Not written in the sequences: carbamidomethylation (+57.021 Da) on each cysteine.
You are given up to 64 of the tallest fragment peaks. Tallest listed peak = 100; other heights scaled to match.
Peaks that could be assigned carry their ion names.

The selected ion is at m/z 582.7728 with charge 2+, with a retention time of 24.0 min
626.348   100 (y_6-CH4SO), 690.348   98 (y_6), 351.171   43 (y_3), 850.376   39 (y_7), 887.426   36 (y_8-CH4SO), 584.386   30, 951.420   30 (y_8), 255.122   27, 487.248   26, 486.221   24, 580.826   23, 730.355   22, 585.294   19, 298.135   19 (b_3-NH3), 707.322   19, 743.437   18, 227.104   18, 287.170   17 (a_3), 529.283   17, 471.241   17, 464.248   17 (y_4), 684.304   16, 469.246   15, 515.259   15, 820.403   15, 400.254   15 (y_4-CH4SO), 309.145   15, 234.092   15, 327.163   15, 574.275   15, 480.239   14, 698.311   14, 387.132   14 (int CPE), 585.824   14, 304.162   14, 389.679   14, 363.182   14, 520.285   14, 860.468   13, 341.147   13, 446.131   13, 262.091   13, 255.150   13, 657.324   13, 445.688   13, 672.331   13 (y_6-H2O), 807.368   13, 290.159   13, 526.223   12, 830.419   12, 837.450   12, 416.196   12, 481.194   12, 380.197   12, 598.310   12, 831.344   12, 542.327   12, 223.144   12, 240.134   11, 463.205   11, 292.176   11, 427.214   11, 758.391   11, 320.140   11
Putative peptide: NVTCPELM[+15.9949]GK
Confidence: high
Elemental formula: C47H81N13O17S2 | Calculated mass: 1163.5315 Da | Precursor error: -0.4 ppm | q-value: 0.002 | Measured neutral mass: 1163.531 Da

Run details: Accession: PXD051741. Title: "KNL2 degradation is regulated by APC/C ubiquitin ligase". Species: Arabidopsis thaliana. GS-tagged KNL2 was affinity-purified on IgG magnetic beads from PSB-D cell extracts, separated by SDS-PAGE, and the gel lanes were sliced and digested in-gel with trypsin. Peptides were run on a C18 nanoLC coupled to a maXis plus UHR-QTOF with DDA and CID. Sample details: extract: IgG bead affinity purification, in-gel tryptic digest. The enzyme used for digestion was trypsin. Measurements were performed with maXis as the instrument.